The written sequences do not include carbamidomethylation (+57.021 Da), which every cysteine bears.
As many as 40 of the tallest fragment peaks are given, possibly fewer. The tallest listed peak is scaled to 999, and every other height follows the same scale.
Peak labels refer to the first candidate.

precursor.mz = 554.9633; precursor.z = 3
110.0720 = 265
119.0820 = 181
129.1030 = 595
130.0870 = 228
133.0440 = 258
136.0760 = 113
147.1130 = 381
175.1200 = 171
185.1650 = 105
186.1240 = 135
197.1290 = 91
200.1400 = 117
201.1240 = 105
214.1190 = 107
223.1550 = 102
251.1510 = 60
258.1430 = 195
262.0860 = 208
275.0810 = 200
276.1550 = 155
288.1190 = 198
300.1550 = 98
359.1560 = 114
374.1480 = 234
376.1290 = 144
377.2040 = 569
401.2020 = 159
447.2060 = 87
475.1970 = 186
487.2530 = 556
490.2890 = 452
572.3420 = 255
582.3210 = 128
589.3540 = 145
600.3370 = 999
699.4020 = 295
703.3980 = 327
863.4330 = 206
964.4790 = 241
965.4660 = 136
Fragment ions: 129.1030 y1-H2O; 130.0870 y1-NH3; 133.0440 immonium C(cam); 147.1130 y1; 186.1240 int. NV-CO; 200.1400 b2; 201.1240 int. VT; 214.1190 int. NV; 258.1430 y2-H2O; 262.0860 int. TC; 275.0810 int. CN; 276.1550 y2; 288.1190 int. TGE; 300.1550 int. GEI; 359.1560 int. ATGE; 374.1480 int. CNV; 376.1290 int. TCN; 377.2040 y3; 401.2020 int. TGEI; 475.1970 int. VTCN; 487.2530 b5; 490.2890 y4; 572.3420 a6; 582.3210 b6-H2O; 589.3540 y5; 600.3370 b6; 699.4020 b7; 703.3980 y6; 863.4330 y7; 964.4790 y8
Best candidate: KATGEIVTCNVITEK
Posterior probability: 0.99
Molecular formula: C70H123N19O25S
Calculated monoisotopic mass: 1661.8658 Da
Error: +1.4 ppm
Share of listed intensity explained: 86%
Bond coverage: 11 of 14
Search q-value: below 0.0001
Protein: 60S ribosomal protein L20 (NCU08389, V5IQT8)
Location: 53-67
Taxon: Neurospora crassa

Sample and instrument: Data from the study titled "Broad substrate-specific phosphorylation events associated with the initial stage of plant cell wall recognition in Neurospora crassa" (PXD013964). organism=Neurospora crassa. Sample details: strain: FGSC 2489; genotype: wild type; medium: Vogel's salts, pre-grown on 2% sucrose; treatment: D-xylose; dose: 2 mM; time: 2 minute. Digestion: trypsin. Mass spectrometer used: Q Exactive.